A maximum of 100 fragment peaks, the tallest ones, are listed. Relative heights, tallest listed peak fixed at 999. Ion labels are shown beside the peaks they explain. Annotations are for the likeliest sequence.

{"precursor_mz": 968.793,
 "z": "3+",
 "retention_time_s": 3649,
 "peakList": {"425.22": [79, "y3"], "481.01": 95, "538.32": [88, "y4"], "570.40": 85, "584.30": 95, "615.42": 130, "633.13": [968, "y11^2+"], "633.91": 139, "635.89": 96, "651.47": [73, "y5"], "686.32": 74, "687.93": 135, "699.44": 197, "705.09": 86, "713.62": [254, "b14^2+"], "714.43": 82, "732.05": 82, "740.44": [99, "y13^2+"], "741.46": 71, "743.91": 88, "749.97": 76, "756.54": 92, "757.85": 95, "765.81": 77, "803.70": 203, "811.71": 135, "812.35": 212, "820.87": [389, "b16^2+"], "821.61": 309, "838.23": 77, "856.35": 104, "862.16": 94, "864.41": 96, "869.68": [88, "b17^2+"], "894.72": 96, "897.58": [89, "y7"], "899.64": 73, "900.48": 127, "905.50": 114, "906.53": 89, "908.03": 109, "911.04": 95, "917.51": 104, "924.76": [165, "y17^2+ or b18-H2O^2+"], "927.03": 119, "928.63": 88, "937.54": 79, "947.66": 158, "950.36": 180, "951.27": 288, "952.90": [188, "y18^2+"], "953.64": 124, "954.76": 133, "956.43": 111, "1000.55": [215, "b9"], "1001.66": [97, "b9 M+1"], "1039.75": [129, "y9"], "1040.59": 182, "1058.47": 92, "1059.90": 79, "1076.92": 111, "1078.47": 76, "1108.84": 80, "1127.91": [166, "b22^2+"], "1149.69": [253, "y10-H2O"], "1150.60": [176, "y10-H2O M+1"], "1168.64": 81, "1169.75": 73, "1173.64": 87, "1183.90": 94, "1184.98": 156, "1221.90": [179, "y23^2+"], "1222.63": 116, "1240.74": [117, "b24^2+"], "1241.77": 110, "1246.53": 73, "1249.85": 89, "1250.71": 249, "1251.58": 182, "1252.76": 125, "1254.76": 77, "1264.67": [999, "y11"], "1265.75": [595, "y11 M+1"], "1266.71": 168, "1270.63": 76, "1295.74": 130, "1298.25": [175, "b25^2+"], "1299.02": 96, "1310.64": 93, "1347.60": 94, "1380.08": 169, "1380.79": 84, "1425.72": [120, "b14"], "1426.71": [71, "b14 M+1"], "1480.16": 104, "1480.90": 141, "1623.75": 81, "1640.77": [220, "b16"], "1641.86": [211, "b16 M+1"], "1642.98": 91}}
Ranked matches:
  NSNFPGHM[+15.9949]VGPDGVSQPQAAM[+15.9949]VILDYK: very high, 98%
Molecular formula: C126H194N34O41S2; Calculated monoisotopic mass: 2903.3582 Da; Matched intensity: 42%

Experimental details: Origin (species): Clostridioides difficile 050-P50-2011. The sample: material: cells (cytoplasmic proteome); genotype: wild type; treatment: low iron; dose: 0.2 µM iron; time: exponential growth phase; medium: Clostridium difficile minimal medium (CDMM). Digestion protease: trypsin. MS/MS on LTQ Orbitrap Elite, fragmentation by CID. Fragments were measured at unit resolution, so match them within 0.5 m/z.